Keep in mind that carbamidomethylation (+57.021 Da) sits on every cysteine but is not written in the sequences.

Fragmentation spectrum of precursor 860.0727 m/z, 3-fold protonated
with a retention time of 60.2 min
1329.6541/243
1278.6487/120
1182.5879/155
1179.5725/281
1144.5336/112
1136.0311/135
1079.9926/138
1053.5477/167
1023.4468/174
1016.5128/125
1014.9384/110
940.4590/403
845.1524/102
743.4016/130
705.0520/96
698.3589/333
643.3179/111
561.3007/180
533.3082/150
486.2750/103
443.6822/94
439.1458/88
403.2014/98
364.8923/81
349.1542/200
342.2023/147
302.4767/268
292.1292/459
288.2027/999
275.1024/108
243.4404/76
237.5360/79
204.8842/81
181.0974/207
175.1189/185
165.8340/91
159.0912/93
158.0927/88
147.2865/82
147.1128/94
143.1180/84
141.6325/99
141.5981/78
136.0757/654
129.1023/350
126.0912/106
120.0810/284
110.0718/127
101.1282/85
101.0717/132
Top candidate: YQKLGDEDNWFEINQHTGDLR
Estimated confidence: confident, 99%
Molecular formula: C113H164N32O38 | Calculated monoisotopic mass: 2577.1884 Da | Share of listed intensity explained: 59% | Cleavages seen: 11 of 20 | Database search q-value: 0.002
Annotation:
* 101.0717 = imm Q
* 110.0718 = imm H
* 120.0810 = imm F
* 136.0757 = imm Y
* 158.0927 = y1-NH3
* 159.0912 = imm W
* 175.1189 = y1
* 275.1024 = b2-NH3
* 288.2027 = y2
* 292.1292 = b2
* 403.2014 = b3-NH3
* 533.3082 = b4
* 561.3007 = y5
* 698.3589 = y6
* 940.4590 = y8
* 1014.9384 = y17-NH3++
* 1023.4468 = y17++
* 1053.5477 = y9
* 1079.9926 = y18++
* 1182.5879 = y10
* 1329.6541 = y11

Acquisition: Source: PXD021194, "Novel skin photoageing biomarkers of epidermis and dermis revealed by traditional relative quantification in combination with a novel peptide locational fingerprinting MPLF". This sample is of Homo sapiens origin. Recorded for this sample: material: skin epidermis. The digestion used trypsin. MS2 spectra: HCD, acquired on Q Exactive.